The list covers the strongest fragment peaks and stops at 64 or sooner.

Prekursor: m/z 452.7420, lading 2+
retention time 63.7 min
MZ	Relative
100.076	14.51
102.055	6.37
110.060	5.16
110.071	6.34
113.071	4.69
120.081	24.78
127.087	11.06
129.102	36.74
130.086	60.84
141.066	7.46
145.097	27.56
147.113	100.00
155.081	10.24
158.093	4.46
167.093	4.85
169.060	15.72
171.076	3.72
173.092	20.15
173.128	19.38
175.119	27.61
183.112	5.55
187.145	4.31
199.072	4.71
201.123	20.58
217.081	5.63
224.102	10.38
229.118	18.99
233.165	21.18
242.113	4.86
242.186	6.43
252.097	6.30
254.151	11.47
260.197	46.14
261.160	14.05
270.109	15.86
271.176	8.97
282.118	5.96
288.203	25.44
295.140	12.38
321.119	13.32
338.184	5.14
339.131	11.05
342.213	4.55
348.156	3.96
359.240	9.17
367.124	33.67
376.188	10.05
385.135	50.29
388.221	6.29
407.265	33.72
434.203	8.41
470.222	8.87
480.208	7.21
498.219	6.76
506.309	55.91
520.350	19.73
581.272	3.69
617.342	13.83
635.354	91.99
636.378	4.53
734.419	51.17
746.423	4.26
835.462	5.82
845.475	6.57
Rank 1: [-18.0106]-EGTDLFLK
Confidence: 0.70
Next best: none
Observed mass: 903.469 Da
Assigned peaks:
147.113,y1
130.086,y1-NH3
385.135,b4
260.197,y2
129.102,y1-H2O
407.265,y3
367.124,b4-H2O
120.081,imm. F
520.350,y4
270.109,b3
169.060,b2
376.188,int DLF
470.222,a5
141.066,a2
480.208,b5-H2O
498.219,b5
242.186,y2-H2O
102.055,imm. E
252.097,b3-H2O
388.221,y7-H2O++
242.113,a3

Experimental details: Sample organism: Cupriavidus metallidurans CH34. Experimental condition: medium: Tris-buffered mineral salt medium with sodium gluconate. Proteolytic enzyme: trypsin. The mass spectrometer used was Orbitrap Exploris 480, with HCD as the fragmentation method.